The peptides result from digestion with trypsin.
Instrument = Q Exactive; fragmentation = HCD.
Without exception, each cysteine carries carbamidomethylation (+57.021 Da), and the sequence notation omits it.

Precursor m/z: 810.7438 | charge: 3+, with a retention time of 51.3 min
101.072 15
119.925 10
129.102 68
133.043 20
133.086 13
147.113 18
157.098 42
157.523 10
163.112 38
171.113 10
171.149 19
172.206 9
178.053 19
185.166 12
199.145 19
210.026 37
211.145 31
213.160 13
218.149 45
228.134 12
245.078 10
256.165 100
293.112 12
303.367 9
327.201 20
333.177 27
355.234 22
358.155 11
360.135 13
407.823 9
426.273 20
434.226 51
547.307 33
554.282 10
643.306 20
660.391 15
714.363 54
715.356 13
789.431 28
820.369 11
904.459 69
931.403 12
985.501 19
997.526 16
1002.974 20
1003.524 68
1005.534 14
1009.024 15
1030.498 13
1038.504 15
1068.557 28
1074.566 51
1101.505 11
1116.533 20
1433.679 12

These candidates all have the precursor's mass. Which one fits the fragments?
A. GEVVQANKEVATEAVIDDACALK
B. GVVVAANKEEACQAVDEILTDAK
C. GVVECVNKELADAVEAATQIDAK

The answer is GVVVAANKEEACQAVDEILTDAK, option B. b and y ions matched in the spectrum: 1 for A, 20 for B and 5 for C.

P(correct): 0.99
Fragment matches: 147.113 -> y1+; 218.149 -> y2+; 333.177 -> y3+; 434.226 -> y4+; 547.307 -> y5+; 660.391 -> y6+; 789.431 -> y7+; 904.459 -> y8+; 1003.524 -> y9+; 1074.566 -> y10+; 1433.679 -> y13+; 1002.974 -> y18++; 1038.504 -> y19++; 157.098 -> b2+; 256.165 -> b3+; 355.234 -> b4+; 426.273 -> b5+; 997.526 -> b10+; 1068.557 -> b11+; 714.363 -> b14++; 985.501 -> y9-H2O+; 129.102 -> a2+; 171.113 -> VA internal; 171.149 -> VV-CO internal; 199.145 -> VV internal; 245.078 -> DE internal; 360.135 -> ACQ internal; 101.072 -> immonium Q; 133.043 -> immonium C(cam)